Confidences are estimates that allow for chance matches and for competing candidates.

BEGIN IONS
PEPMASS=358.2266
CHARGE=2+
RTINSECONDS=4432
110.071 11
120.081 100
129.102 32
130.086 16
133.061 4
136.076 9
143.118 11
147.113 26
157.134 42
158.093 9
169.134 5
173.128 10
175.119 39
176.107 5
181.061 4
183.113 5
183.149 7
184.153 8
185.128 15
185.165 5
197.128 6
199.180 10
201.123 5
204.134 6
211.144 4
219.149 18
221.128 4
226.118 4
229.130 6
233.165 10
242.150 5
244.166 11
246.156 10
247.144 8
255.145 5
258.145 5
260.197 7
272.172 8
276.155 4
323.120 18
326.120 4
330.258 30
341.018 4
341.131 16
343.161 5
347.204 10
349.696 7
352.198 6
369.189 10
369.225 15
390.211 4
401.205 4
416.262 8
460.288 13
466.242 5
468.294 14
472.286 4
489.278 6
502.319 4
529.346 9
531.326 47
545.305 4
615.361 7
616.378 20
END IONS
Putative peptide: ALALTAR 98%
Formula: C31H58N10O9
Calculated mass: 714.4388 Da
Precursor mass error: -0.2 ppm
Share of listed intensity explained: 25%
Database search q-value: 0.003
From protein: DNA primase large subunit (Prim2, P33610)
Location: 229-235
Order taken from the database: A1-L2
Marked peaks: [(157.134, "a2"), (158.093, "y1-NH3"), (175.119, "y1"), (185.128, "b2"), (229.130, "y2-NH3"), (246.156, "y2"), (347.204, "y3"), (460.288, "y4"), (531.326, "y5")]

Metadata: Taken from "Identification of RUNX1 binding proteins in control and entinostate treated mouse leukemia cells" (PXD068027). Organism(s): Mus musculus. The sample: strain: CM+ leukemia cells (Cbfb+/56M, Mx1-Cre+), mixed C57BL/6;129S background; material: leukemia cells, nuclear lysate; health: acute myeloid leukemia; treatment: entinostat; time: 24 h; extract: anti-RUNX1 immunoprecipitation. Enzyme: trypsin. Instrument used: Orbitrap Fusion Lumos. Fragmentation used: HCD.